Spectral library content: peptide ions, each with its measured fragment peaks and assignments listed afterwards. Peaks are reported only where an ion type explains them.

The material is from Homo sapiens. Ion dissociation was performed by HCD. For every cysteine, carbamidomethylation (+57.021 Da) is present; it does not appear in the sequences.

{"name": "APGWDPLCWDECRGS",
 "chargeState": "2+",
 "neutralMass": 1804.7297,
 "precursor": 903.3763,
 "mz_values": [141.103,155.082,159.092,169.098,211.145,226.118,341.160,359.133,384.204,412.199,456.189,479.205,527.227,608.247,640.264,697.783,723.272,867.856,894.367,897.403,909.345,1069.387,1182.466,1279.526,1394.565,1637.624],
 "intensity_values": [225,111,285,203,38,168,73,36,238,190,502,78,674,204,242,36,86,285,88,33,175,180,69,1000,240,80],
 "ann": ["a2","internal PG","Imm-W","b2","internal PL","b3","internal PGW","internal GWD","a4","b4","internal PGWD","y4","b5","y5","y10++","y11++","y6","y14++","precursor-H2O++","b8","y7","y8","y9","y10","y11","y13"]}
Conf.: 99%

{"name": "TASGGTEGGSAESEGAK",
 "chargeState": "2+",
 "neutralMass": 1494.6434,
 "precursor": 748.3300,
 "mz_values": [102.055,129.102,130.086,145.060,145.097,147.113,159.076,173.092,198.088,202.082,216.098,260.125,275.171,303.131,356.157,404.212,457.208,491.245,620.286,653.284,653.777,662.287,691.321,739.327,778.357,835.374,892.399,1003.420,1021.446,1122.477,1179.502,1323.555],
 "intensity_values": [77,191,37,44,372,79,93,447,59,67,47,66,201,52,89,67,81,306,148,309,171,70,180,288,81,226,1000,72,444,151,87,162],
 "ann": ["Imm-E","y1-H2O","y1-NH3","internal SG","a2","y1","internal AS","b2","internal ASG-H2O","internal SGG","internal ASG","b3","y3","internal SGGT","b5-H2O","y4","b6-H2O","y5","y6","y15-H2O++","y15-NH3++","y15++","y7","precursor-H2O++","y8","y9","y10","y11-H2O","y11","y12","y13","y15"]}
Conf.: 99%